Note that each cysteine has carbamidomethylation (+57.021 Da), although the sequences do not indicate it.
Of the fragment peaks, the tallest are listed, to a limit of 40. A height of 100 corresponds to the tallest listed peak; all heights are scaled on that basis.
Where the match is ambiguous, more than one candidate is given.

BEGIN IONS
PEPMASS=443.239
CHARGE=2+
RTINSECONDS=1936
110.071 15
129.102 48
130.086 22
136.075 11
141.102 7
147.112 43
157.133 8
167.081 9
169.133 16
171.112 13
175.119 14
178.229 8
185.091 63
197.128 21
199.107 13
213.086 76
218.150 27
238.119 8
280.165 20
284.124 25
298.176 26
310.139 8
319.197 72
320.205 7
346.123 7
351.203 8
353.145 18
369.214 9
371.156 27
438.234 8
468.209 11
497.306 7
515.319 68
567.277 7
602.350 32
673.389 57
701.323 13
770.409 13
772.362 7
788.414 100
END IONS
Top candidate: PDASPVTAK, probability 99%
PTMs: none; Chemical formula: C38H64N10O14; Calculated mass: 884.4603 Da; Matched intensity: 83%; Backbone bonds with an ion: 8 of 8; Protein match: PH and SEC7 domain-containing protein 3 (Psd3, Q2PFD7); Location: 1006-1014; Organism: Mus musculus; Specificity: one end was not made by the enzyme
Fragment assignments:
y1-18: 129.102
y1-17: 130.086
y1: 147.112
internal PV-28: 169.133
a2: 185.091
internal PV: 197.128
b2: 213.086
y2: 218.150
internal PVT-18: 280.165
b3: 284.124
internal PVT: 298.176
y3: 319.197
b4-18: 353.145
internal PVTA: 369.214
b4: 371.156
b5: 468.209
y5-18: 497.306
y5: 515.319
b6: 567.277
y6: 602.350
y7: 673.389
y8-18: 770.409
y8: 788.414

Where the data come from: The sample was sourced from Mus musculus. Experimental condition: strain: C57; material: sensorimotor cortex homogenate; treatment: monomeric alpha-synuclein (control); time: 3 months post-injection; extract: phosphopeptide enrichment (PolyMAC). The enzyme used for digestion was trypsin. Note that the data were acquired on Orbitrap Fusion Lumos with HCD fragmentation.